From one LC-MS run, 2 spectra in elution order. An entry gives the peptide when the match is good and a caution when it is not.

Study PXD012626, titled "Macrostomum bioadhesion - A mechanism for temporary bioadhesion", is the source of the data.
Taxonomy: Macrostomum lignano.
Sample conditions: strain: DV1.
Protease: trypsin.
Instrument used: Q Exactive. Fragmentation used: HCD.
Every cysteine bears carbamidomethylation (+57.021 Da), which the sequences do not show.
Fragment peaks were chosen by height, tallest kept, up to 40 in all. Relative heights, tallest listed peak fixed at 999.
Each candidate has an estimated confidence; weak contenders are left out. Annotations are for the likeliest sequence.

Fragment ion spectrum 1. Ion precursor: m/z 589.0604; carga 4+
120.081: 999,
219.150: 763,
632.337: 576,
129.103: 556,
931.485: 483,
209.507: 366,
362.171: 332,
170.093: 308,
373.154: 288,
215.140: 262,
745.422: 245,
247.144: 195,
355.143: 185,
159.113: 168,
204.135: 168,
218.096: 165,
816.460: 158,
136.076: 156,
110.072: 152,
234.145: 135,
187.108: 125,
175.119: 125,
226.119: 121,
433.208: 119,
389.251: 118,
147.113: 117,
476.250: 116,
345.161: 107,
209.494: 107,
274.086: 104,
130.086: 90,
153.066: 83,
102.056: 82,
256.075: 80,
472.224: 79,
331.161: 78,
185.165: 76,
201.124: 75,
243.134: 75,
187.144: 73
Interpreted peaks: 110.07: Imm-H | 129.10: y1-H2O | 130.09: y1-NH3 | 147.11: y1 | 218.10: a2 | 234.15: y2 | 745.42: y7-H2O
Proposed peptides:
* NMSVIAHVDHGKSTLTDSLLSK (60%)

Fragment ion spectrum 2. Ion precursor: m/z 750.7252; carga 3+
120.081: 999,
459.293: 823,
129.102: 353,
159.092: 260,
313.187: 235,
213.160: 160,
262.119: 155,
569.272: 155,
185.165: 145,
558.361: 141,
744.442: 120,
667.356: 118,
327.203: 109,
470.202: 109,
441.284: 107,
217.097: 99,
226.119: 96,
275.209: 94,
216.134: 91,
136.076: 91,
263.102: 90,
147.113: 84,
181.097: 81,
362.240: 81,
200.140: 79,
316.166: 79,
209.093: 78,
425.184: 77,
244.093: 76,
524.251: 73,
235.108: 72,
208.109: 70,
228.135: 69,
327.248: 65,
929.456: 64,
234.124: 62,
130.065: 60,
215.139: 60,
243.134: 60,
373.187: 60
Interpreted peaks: 120.08: Imm-F | 129.10: y1-H2O | 147.11: y1 | 159.09: Imm-W | 200.14: internal NL-CO | 208.11: b2-H2O | 209.09: b2-NH3 | 216.13: internal SK | 226.12: b2 | 228.14: internal NL | 234.12: internal FN-CO | 235.11: internal FD-CO | 262.12: internal FN | 263.10: internal FD | 275.21: y2 | 313.19: internal NVV | 362.24: y3 | 373.19: b3 | 441.28: y4-H2O | 459.29: y4 | 470.20: b4-NH3 | 558.36: y5 | 569.27: b5-NH3 | 667.36: b6-H2O | 744.44: y6 | 929.46: b8-H2O
Proposed peptides:
* QPFNVVFDTGSSNLWVPSKK (90%)
Error: +2.5 ppm